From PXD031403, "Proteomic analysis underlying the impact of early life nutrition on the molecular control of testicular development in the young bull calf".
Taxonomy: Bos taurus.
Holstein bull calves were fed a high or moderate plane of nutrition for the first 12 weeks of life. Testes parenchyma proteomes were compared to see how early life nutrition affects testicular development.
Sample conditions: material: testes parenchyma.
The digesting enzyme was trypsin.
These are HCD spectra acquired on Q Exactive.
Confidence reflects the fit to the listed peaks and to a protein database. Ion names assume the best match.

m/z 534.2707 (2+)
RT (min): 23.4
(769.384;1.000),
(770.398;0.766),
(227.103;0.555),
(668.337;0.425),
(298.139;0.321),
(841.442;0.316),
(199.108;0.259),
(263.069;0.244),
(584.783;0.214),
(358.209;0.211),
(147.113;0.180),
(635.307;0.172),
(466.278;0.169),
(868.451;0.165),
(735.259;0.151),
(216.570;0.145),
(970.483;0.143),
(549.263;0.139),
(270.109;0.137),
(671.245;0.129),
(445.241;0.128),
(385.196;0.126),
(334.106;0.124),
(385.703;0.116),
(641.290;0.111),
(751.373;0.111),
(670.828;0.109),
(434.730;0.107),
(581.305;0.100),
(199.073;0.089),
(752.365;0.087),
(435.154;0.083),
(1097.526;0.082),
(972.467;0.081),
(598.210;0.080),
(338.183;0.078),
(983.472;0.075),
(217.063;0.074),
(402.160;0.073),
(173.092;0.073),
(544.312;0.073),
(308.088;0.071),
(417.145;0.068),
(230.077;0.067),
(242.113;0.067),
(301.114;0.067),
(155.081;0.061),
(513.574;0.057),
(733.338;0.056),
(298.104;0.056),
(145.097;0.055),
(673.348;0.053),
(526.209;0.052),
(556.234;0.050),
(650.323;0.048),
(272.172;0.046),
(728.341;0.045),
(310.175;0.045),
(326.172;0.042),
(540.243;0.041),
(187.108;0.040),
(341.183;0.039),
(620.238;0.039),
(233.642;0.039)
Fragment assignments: 147.113 y1 +K, 358.209 y3 +PN, 445.241 y4 +S, 544.312 y5 +V, 673.348 y6 +E, 770.398 y7 +P, 385.703 y7++, 841.442 y8 +A, 970.483 y9 +E, 227.103 b2 +PE, 298.139 b3 +A, 341.183 y3-NH3, 199.108 a2, 326.172 internal PEV
Peptide: PEAPEVSPNK
Estimated probability: 99%
Precursor error: -2.5 ppm
Backbone bonds with an ion: 8 of 9
Organism: Bos taurus
Measured neutral mass: 1066.527 Da